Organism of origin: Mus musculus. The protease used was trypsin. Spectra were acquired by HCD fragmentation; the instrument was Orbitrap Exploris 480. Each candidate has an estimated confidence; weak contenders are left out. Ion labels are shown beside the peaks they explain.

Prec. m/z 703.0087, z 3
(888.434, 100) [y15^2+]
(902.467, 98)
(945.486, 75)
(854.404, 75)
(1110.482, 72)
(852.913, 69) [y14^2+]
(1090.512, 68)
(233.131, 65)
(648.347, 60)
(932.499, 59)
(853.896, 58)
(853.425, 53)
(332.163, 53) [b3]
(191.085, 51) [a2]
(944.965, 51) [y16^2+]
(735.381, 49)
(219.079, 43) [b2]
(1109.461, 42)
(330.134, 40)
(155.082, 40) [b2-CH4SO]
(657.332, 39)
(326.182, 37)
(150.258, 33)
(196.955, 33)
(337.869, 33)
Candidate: M[+15.9949]ALAFTEQEEREPPSLSR (0.60); else none of these (0.40)
Neutral mass: 2106.004 Da